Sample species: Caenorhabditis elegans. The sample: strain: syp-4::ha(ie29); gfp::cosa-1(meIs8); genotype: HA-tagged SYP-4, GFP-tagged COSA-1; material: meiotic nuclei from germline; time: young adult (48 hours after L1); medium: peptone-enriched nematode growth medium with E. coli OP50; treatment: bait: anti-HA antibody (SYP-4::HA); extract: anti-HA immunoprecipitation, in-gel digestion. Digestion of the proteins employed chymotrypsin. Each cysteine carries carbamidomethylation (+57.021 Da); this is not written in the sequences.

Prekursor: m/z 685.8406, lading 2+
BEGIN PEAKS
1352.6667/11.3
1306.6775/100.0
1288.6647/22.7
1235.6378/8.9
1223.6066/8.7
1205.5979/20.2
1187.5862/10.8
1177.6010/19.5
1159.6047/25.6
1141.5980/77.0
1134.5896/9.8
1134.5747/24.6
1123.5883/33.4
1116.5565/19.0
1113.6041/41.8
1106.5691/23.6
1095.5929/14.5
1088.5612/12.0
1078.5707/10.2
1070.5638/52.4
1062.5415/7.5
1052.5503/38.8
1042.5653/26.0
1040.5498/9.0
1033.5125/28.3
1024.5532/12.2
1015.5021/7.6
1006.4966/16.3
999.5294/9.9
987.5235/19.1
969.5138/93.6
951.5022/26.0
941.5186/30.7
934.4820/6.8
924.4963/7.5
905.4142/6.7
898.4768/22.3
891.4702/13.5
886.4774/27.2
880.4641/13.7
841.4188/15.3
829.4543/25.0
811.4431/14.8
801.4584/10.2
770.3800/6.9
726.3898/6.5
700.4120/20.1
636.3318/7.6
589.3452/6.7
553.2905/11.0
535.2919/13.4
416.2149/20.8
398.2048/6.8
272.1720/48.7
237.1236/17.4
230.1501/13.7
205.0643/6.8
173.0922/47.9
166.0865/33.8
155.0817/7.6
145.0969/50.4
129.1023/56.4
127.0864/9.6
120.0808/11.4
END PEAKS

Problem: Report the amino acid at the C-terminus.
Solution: Phenylalanine [F].

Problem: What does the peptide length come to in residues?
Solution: Length: 12 residues.

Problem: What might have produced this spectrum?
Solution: ATKDRKEGM(+15.99)TAF
Match probability: 99%

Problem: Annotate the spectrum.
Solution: 120.0808 = imm. F, 145.0969 = a2, 155.0817 = b2-H2O, 166.0865 = y1, 173.0922 = b2, 237.1236 = y2, 398.2048 = b4-H2O, 416.2149 = b4, 700.4120 = b6, 801.4584 = a7, 811.4431 = b7-H2O, 829.4543 = b7, 886.4774 = b8, 891.4702 = y8-CH4SO, 969.5138 = b9-CH4SO, 1006.4966 = y9-CH4SO, 1015.5021 = b9-H2O, 1033.5125 = b9, 1070.5638 = b10-CH4SO, 1116.5565 = b10-H2O, 1134.5896 = y10-CH4SO, 1141.5980 = b11-CH4SO, 1177.6010 = a11, 1187.5862 = b11-H2O, 1205.5979 = b11, 1235.6378 = y11-CH4SO

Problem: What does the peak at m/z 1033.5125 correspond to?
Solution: The peak at m/z 1033.5125 is b9: the first 9 residues (ATKDRKEGM), charge 1+.